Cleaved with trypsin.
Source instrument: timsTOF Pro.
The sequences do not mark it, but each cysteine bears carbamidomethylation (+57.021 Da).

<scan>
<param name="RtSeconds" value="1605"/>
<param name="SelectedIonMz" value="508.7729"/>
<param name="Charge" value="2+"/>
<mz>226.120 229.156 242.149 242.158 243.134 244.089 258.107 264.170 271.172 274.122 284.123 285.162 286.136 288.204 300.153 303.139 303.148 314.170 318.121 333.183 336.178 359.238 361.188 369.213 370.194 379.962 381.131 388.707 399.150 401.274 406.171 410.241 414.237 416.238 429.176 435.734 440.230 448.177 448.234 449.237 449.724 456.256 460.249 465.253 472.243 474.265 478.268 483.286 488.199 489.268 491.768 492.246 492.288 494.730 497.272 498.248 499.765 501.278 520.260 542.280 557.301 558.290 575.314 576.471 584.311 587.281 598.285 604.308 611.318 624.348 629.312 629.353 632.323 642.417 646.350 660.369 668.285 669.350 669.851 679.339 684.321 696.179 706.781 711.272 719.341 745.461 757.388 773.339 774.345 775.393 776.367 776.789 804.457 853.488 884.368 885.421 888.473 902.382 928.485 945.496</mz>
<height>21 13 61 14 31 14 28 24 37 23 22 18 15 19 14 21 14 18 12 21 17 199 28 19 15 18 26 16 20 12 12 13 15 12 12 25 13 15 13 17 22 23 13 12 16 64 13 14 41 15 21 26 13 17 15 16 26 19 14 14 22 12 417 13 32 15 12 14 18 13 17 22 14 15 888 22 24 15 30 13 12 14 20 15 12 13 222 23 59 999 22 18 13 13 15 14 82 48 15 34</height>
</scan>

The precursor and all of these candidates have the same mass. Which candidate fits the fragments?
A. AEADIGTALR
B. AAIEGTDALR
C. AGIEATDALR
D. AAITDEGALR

Answer: C
Ion types: b and y; matched: 3 for A, 5 for B, 9 for C and 4 for D.

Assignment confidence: 99%
Peaks accounted for: 242.149: b(3); 243.134: internal-IE; 288.204: y(2); 300.153: internal-GIE; 314.170: internal-IEA; 359.238: y(3); 435.734: y(8)-H2O 2+; 456.256: y(4)-H2O; 474.265: y(4); 499.765: prec-H2O 2+; 557.301: y(5)-H2O; 558.290: y(5)-NH3; 575.314: y(5); 646.350: y(6); 757.388: y(7)-H2O; 775.393: y(7); 888.473: y(8); 945.496: y(9)